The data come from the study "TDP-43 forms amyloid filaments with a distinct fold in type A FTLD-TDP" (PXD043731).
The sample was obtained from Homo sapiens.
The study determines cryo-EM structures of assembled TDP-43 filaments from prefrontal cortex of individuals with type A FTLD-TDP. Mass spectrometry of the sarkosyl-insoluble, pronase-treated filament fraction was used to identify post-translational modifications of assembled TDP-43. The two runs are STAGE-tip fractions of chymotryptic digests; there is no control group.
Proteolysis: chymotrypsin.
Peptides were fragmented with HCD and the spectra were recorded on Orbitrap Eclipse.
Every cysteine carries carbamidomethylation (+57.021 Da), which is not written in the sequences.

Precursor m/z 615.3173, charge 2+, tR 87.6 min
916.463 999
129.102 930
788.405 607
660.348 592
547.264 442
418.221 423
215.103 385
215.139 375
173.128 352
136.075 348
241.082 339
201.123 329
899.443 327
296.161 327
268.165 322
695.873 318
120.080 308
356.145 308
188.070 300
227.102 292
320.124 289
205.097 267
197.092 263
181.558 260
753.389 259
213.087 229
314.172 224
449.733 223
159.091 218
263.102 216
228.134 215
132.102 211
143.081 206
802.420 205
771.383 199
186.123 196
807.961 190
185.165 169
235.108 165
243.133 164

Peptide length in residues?
The peptide is 10 residues long.

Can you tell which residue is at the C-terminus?
W = tryptophan.

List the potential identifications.
1) [Acetyl]-ATVQQLEGRW - very strong

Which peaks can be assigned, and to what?
205.097 y1; 418.221 y3; 547.264 y4; 660.348 y5; 788.405 y6; 916.463 y7; 215.103 b2; 314.172 b3; 771.383 y6-NH3; 899.443 y7-NH3; 449.733 y7-H2O++; 197.092 b2-H2O; 296.161 b3-H2O; 173.128 TV-CO internal; 201.123 TV internal; 215.139 LE-CO internal; 228.134 VQ internal; 243.133 LE internal; 159.091 imm W

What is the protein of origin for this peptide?
Fatty acid-binding protein 5 (FABP5, Q01469), residues 2 to 11.

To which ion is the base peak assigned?
Assignment for m/z 916.463: y7, i.e. the last 7 residues (QQLEGRW), charge 1+.